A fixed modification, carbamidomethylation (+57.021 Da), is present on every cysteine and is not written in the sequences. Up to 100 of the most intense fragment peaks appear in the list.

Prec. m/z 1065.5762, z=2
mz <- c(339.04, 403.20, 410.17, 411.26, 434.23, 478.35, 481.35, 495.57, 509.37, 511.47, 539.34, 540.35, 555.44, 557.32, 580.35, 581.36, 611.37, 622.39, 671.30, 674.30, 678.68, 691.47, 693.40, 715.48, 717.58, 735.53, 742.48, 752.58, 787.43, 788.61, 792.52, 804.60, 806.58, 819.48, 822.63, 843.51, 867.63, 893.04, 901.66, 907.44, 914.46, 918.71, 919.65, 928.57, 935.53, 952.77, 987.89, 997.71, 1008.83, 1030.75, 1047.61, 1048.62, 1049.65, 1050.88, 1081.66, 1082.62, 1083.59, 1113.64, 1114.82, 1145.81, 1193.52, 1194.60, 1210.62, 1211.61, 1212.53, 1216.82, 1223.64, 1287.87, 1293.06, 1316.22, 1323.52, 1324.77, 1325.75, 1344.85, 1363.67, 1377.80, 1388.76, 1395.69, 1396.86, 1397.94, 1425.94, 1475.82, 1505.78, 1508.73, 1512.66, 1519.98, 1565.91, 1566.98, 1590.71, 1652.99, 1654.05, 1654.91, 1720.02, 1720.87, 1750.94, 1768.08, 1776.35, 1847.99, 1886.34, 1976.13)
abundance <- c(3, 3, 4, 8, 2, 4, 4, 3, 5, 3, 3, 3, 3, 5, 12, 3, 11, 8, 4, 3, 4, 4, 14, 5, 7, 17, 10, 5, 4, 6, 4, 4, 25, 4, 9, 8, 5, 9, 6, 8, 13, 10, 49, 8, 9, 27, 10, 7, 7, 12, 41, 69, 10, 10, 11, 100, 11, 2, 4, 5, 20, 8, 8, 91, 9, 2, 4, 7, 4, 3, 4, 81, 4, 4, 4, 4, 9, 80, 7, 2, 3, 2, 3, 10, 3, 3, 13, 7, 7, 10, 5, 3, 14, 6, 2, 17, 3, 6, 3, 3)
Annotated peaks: 411.26 y4; 478.35 b4; 540.35 y5; 611.37 y6; 622.39 b6; 717.58 b7-H2O; 735.53 b7; 742.48 y7; 788.61 b8-H2O; 806.58 b8; 843.51 y8; 901.66 b9-H2O; 914.46 y9; 919.65 b9; 952.77 y19++; 1030.75 b10-H2O; 1048.62 b10; 1049.65 b10 M+1; 1082.62 y11; 1083.59 y11 M+1; 1145.81 b11; 1211.61 y12; 1212.53 y12 M+1; 1216.82 b12; 1287.87 b13; 1324.77 y13; 1325.75 y13 M+1; 1377.80 y14-H2O; 1388.76 b14; 1395.69 y14; 1396.86 y14 M+1; 1508.73 y15; 1519.98 b15; 1565.91 y16; 1566.98 y16 M+1; 1652.99 y17; 1654.05 y17 M+1; 1720.02 b17; 1720.87 b17 M+1; 1750.94 y18-NH3; 1768.08 y18; 1847.99 b19; 1976.13 b20
Suggested sequence: ILK[Label:13C(6)15N(2)]DSGLAIEPAATMAEGAQK[Label:13C(6)15N(2)]
P(correct): 99%
Other candidates: none
Modified residues: a heavy SILAC label on K3 and a heavy SILAC label on K21; Formula: C79[13C]12H156N20[15N]4O31S; Error: +0.3 ppm; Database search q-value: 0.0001; Source protein: Succinate--CoA ligase [ADP-forming] subunit beta (sucC, A6QGE5); Position in protein: 360-380; Order not fixed by the main ion series: G18-A19

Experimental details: The sample under study is from Staphylococcus aureus subsp. aureus str. Newman. Recorded for this sample: strain: Newman; material: cells; medium: chemically defined medium without methionine; treatment: methionine addition after methionine deprivation; dose: 10 mM methionine. The protease used was trypsin. MS2 resolution: low (0.5 m/z tolerance).